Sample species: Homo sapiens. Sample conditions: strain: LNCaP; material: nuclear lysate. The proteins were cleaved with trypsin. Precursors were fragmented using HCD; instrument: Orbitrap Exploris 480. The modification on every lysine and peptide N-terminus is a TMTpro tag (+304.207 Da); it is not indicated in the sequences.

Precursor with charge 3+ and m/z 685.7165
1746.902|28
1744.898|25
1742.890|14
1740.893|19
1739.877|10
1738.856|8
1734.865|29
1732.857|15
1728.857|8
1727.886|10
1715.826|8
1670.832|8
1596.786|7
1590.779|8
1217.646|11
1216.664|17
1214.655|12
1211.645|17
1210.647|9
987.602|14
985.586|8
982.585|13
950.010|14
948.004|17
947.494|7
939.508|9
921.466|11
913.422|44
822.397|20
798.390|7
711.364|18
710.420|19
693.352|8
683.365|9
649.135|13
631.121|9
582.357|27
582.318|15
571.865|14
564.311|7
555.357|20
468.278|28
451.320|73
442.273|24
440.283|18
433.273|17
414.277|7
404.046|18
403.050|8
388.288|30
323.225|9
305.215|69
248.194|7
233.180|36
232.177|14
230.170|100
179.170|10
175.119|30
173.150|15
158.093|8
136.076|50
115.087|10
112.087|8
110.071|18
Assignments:
  451.320 y1
  582.357 y2
  710.420 y3
  571.865 y4++
  468.278 b1
  582.318 b2
  711.364 b3
  798.390 b4
  913.422 b5
  564.311 b2-H2O
  693.352 b3-H2O
  440.283 a1
  683.365 a3
  136.076 immonium Y
  305.215 tag ion
Top hit: YNESDKQMK
P(correct): 0.99
Modifications: only the fixed ones | Molecular formula: C71[13C]21H150N16[15N]6O27S | Calculated monoisotopic mass: 2054.1288 Da | Backbone bonds with an ion: 8 of 8 | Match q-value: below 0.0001 | Order not shown by the fragments: none